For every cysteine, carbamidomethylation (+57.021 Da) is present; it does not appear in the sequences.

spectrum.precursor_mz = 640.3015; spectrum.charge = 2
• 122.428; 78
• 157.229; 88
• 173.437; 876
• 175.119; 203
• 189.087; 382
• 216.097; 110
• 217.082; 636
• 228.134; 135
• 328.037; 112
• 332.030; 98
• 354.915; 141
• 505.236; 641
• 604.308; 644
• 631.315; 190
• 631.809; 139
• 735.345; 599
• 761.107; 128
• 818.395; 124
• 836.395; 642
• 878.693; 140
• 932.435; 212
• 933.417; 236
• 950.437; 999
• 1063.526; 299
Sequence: SEINTMVSQDR
Certainty: secure
Modified residues: none; Precursor mass error: +0.8 ppm; Bond coverage: 7 of 10; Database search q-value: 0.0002; Species: Mus musculus; Observed mass: 1278.588 Da; Stretches of unproven order: S1-E2, S8-D10
Ions assigned: 175.12: y1 | 505.24: y4 | 604.31: y5 | 735.35: y6 | 836.40: y7 | 950.44: y8 | 1063.53: y9 | 217.08: b2 | 932.44: y8-H2O | 933.42: y8-NH3 | 189.09: a2 | 216.10: internal NT | 228.13: internal IN

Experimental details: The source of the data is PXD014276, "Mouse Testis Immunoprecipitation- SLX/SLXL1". Organism: Mus musculus. The sample: material: testis lysate; treatment: SLX/SLXL1 antibody immunoprecipitation. The protein sample was treated with trypsin for digestion. Ions fragmented via HCD.